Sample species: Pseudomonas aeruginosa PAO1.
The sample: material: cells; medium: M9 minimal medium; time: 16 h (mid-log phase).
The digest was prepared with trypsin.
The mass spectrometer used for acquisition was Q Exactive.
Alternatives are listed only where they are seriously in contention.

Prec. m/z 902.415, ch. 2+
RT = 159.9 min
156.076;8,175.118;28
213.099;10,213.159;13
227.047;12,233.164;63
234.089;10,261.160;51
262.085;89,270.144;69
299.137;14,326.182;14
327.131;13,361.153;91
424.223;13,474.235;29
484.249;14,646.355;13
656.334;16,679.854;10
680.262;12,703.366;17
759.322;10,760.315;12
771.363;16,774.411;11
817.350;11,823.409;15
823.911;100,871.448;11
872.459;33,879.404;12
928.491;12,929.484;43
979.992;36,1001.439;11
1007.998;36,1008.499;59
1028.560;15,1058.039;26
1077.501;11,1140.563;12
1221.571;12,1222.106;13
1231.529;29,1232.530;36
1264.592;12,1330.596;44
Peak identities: y1 (156.076) | y2 (213.099) | y3 (326.182) | y5 (484.249) | y7 (656.334) | y8 (771.363) | y12 (1231.529) | y13 (1330.596) | b2 (262.085) | b3 (361.153) | b4 (474.235) | a2 (234.089) | y12 13C (1232.530)
Matches: {"TC[+57.0215]VLVDDMVDTAGTLGH": "99%"}
Elemental formula: C74H122N20O28S2 | Bonds covered: 10 of 16 | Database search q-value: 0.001 | Protein: Ribose-phosphate pyrophosphokinase (prs, Q9HVC5) | Position in protein: 214-230